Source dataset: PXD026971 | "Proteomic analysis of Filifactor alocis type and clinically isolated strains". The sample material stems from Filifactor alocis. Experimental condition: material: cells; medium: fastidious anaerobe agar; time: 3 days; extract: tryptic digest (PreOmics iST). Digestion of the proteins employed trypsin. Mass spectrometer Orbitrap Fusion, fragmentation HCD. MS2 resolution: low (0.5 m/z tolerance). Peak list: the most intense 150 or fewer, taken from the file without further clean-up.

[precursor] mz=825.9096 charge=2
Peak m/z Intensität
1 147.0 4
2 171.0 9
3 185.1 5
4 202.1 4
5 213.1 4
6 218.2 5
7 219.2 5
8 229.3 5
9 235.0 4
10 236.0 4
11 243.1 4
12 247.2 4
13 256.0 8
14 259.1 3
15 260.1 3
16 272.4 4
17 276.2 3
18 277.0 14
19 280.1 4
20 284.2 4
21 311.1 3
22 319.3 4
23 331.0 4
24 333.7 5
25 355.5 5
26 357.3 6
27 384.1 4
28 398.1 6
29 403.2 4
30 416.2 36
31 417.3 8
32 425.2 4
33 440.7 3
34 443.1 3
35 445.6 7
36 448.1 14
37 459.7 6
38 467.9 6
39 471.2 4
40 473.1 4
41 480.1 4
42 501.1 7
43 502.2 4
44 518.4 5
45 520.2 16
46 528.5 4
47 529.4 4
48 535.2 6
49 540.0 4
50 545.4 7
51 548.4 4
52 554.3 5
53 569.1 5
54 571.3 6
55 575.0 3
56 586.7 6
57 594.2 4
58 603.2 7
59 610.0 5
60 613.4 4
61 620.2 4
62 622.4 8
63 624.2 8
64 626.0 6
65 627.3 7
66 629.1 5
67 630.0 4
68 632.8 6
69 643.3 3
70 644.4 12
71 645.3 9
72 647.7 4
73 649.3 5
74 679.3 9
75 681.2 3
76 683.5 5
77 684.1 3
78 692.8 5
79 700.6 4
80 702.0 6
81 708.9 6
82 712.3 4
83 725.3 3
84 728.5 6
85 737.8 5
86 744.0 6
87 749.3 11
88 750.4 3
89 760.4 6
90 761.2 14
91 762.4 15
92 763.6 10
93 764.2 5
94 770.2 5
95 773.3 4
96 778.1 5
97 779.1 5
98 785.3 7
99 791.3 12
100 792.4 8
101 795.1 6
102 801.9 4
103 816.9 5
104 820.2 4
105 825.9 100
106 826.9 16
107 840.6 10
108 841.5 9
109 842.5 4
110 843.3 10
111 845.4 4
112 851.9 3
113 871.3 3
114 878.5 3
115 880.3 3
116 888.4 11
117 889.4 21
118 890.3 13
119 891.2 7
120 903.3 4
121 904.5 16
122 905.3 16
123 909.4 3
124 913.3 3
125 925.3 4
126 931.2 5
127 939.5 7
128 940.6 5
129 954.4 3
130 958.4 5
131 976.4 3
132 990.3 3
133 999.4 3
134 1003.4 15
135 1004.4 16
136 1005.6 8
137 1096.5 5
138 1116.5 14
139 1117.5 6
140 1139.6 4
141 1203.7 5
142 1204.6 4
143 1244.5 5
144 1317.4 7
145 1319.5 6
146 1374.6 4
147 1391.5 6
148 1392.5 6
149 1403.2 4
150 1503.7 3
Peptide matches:
#1 M[Oxidation]EGNSLVLM[Oxidation]VEPTAK (confident, 99%)
Modifications: oxidation on M1 and oxidation on M9; Molecular formula: C69H119N17O25S2; Mass error: +2.5 ppm; Matched intensity: 20%; Measured neutral mass: 1649.805 Da
Fragment annotation:
y1: 147.0
y2: 218.2
b2-H2O: 259.1
b2: 277.0
y4-H2O: 398.1
y4: 416.2
y4 13C: 417.3
b4: 448.1
b5: 535.2
a6: 620.2
y6: 644.4
y7-H2O: 773.3
y7: 791.3
prec-H2O++: 816.9
b8-NH3: 843.3
y8: 904.5
y9: 1003.4
y10: 1116.5
y10 13C: 1117.5
y11: 1203.7
y11 13C: 1204.6
y13: 1374.6
y14: 1503.7